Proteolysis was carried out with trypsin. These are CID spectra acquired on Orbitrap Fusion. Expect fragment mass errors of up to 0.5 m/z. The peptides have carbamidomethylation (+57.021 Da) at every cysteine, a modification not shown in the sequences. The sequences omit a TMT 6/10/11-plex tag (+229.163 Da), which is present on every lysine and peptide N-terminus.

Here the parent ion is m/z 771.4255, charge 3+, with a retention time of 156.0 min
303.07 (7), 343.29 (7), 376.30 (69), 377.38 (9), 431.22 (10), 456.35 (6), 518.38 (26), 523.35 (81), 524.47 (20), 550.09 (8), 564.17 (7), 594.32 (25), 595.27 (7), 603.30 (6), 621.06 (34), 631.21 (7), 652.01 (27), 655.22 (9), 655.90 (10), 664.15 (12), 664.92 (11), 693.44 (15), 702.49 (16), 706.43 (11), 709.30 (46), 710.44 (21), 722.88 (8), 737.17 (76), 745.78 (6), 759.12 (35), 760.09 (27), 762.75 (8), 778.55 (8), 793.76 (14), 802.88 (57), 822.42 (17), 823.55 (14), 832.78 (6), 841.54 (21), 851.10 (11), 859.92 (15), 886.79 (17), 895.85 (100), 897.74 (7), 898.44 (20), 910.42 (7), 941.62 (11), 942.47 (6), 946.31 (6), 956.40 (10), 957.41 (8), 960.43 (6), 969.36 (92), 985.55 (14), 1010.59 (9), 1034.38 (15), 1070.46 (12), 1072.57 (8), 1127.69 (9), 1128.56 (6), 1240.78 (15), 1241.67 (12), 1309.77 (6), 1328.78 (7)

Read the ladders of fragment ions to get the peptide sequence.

Precursor m/z = 771.4255, charge = 3+, neutral mass = 2311.255 Da.

Stepping through the y ions from the C-terminus, beginning from water plus a proton (19.018):
y1 376.30: +357.28 = K(+229.16)
y2 523.35: +147.05 = F
y3 594.32: +70.97 = A
y4 709.30: +114.98 = D
y5 822.42: +113.12 = L/I
y6 985.55: +163.13 = Y
y7 1072.57: +87.02 = S
Step from the final y ion to the whole peptide (MH+): 1239.69 = a gap that this step does not resolve

Stepping through the b ions from the N-terminus, beginning from a proton (1.007):
b1 343.29: +342.28 = L/I with the terminal +229.16
b2 456.35: +113.06 = L/I
b4 706.43: +250.08 = maybe H + L/I, or S + Y; order not shown
b6 956.40: +249.97 = maybe H + L/I, or S + Y; order not shown
b(n) 1070.46: +114.06 = perhaps N, or G + G
b(n) 1127.69: +57.23 = G
b(n) 1240.78: +113.09 = L/I

That gives LL[gap 250.08][gap 249.97][gap 114.06]GLSYLDAFK; these steps do not settle the rest. I and L are not distinguished.

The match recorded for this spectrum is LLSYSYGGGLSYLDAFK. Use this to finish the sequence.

- SY: calculated 250.095, observed 250.08
- SY: calculated 250.095, observed 249.97
- GG: calculated 114.043, observed 114.06
Total: 2311.251 Da calculated, 2311.255 Da from the precursor.

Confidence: high, 99%
Ions assigned: 343.29 = b1, 376.30 = y1, 377.38 = y1 iso1, 456.35 = b2, 523.35 = y2, 524.47 = y2 iso1, 564.17 = b9++, 594.32 = y3, 595.27 = y3 iso1, 621.06 = b10++, 706.43 = b4, 709.30 = y4, 710.44 = y4 iso1, 737.17 = b12-H2O++, 745.78 = b12++, 802.88 = b13++, 822.42 = y5, 851.10 = b14-H2O++, 859.92 = b14++, 895.85 = b15++, 956.40 = b6, 969.36 = b16++, 985.55 = y6, 1070.46 = b8, 1072.57 = y7, 1127.69 = b9, 1128.56 = b9 iso1, 1240.78 = b10, 1241.67 = b10 iso1, 1309.77 = b11-H2O